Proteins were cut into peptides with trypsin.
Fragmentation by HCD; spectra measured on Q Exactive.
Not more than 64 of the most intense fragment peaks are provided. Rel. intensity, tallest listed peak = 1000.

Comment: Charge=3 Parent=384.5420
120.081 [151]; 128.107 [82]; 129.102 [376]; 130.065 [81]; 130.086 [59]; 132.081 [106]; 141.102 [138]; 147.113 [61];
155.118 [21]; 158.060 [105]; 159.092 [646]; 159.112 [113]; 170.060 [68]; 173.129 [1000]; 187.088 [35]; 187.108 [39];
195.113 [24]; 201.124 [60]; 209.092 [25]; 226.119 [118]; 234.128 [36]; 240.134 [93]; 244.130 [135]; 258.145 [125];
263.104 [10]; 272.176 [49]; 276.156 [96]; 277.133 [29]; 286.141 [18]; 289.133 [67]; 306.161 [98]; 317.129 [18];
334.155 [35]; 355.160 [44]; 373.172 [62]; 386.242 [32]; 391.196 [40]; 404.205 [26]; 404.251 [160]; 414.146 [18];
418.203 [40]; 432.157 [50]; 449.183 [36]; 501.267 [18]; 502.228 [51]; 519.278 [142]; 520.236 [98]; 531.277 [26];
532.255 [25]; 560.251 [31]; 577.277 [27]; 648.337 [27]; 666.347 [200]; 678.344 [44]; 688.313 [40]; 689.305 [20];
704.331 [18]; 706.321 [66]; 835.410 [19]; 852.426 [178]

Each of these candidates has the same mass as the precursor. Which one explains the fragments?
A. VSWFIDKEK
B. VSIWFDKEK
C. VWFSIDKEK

The answer is B.

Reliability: very high, 99%
What each peak is: y1 +K = 147.113 | y2 +E = 276.156 | y3 +K = 404.251 | y4 +D = 519.278 | y5 +F = 666.347 | y6 +W = 852.426 | b2 +VS = 187.108 | y1-H2O = 129.102 | y1-NH3 = 130.086 | y2-H2O = 258.145 | y3-H2O = 386.242 | y4-H2O = 501.267 | y5-H2O = 648.337 | y6-NH3²⁺ = 418.203 | a2 = 159.112 | internal DKE-H2O = 355.160 | internal DKE = 373.172 | internal FDK = 391.196 | internal WFD = 449.183 | internal WFDK = 577.277 | imm. F = 120.081 | imm. W = 159.092